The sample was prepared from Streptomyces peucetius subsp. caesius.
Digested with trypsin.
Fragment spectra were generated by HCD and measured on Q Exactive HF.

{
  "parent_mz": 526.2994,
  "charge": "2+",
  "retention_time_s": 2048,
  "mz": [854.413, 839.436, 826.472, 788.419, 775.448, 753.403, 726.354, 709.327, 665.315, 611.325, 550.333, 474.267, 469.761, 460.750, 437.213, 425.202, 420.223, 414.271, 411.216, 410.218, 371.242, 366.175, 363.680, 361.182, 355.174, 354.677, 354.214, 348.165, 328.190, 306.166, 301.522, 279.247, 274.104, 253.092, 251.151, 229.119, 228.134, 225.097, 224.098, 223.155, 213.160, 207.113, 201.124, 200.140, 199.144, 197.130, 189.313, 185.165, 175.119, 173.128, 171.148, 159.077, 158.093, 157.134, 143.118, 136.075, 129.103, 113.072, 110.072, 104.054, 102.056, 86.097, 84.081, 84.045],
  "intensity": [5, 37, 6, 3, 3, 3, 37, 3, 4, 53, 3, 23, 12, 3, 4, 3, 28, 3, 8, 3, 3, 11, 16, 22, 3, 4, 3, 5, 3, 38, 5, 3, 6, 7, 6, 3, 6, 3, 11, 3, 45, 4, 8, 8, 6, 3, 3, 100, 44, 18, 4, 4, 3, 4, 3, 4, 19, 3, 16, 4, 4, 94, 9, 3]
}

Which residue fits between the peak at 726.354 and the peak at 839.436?
gap=113.082; residue=leucine or isoleucine (L/I); residue mass=113.084

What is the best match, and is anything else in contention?
LVIDHLADR
Reliability: confident

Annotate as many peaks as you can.
86.097 (imm L/I), 110.072 (imm H), 158.093 (y1-NH3+), 175.119 (y1+), 185.165 (a2+), 201.124 (int. ID-CO), 213.160 (b2+), 223.155 (int. HL-CO), 225.097 (int. DH-CO), 229.119 (int. ID), 251.151 (int. HL), 253.092 (int. DH), 306.166 (y5++), 354.677 (y6-H2O++), 361.182 (y3+), 363.680 (y6++), 366.175 (int. IDH), 411.216 (y7-H2O++), 420.223 (y7++), 437.213 (int. DHLA), 460.750 (y8-H2O++), 469.761 (y8++), 474.267 (y4+), 611.325 (y5+), 709.327 (y6-NH3+), 726.354 (y6+), 839.436 (y7+)

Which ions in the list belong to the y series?
y1, y3, y4, y5, y6, y7 and y8.